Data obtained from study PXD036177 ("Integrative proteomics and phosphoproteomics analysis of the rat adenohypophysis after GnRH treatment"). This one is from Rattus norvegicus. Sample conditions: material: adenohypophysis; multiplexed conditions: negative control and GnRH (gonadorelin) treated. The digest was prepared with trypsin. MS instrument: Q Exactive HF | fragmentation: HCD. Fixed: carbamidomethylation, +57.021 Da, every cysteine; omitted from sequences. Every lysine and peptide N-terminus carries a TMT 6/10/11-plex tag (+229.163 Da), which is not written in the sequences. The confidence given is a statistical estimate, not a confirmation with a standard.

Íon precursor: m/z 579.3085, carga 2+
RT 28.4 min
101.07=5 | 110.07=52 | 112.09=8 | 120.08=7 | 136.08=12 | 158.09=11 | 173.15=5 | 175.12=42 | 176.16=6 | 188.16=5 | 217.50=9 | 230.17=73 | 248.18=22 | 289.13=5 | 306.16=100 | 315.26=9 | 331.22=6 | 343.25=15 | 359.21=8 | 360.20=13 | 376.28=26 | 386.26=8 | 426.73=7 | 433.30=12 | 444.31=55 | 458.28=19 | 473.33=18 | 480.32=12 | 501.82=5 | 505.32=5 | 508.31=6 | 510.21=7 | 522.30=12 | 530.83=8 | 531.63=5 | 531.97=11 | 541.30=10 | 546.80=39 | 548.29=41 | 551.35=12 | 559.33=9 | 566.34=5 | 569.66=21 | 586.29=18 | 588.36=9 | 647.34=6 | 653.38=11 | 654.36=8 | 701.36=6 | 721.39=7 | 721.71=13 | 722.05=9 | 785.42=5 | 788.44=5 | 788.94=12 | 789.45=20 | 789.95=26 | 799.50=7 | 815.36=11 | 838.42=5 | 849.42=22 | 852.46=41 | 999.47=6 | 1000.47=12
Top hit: IHAWDMR (0.90)
Calculated mass: 1156.6014 Da; Precursor mass error: +0.9 ppm; Intensity explained: 40%; Bond coverage: 5 of 6; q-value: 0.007; Taxon: Rattus norvegicus; Observed mass: 1156.602 Da
Annotation:
y2	306.16
tag ion	230.17
immonium H	110.07
y1	175.12
b5	852.46
b1	343.25
b2	480.32
b3	551.35
y6	815.36
y1-NH3	158.09
a1	315.26
immonium R-NH3	112.09
b5^2	426.73
int. HAWD	510.21
y2-NH3	289.13